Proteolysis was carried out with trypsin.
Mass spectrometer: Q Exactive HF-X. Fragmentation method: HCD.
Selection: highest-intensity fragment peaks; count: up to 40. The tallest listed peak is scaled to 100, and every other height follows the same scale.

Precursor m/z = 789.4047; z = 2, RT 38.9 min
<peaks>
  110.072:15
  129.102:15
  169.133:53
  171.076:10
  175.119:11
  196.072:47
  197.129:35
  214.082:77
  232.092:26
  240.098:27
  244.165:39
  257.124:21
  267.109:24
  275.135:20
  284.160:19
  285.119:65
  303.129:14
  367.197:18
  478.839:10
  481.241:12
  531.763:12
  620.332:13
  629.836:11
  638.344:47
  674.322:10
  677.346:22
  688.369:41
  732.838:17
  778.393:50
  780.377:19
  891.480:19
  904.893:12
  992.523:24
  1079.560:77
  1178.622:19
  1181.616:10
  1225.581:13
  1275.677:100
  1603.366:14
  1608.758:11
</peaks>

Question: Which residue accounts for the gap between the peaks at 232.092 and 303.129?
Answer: The gap comes to 71.037. The residue that fits is alanine (A), residue mass 71.037.

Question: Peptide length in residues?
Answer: A total of 17 residues.

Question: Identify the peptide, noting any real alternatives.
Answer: GSSAPVSTITSTSSAPK [99%]

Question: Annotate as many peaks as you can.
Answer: y2 244.165, y7 677.346, y8 778.393, y9 891.480, y10 992.523, y11 1079.560, y12 1178.622, y13 1275.677, y13^2 638.344, b3 232.092, b4 303.129, y1-H2O 129.102, y11-NH3^2 531.763, b3-H2O 214.082, b4-H2O 285.119, b6-H2O 481.241, a4 275.135, PV-CO internal 169.133, PV internal 197.129, PVS internal 284.160

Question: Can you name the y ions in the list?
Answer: y2, y7, y8, y9, y10, y11, y12 and y13.

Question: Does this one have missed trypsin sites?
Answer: No site was missed.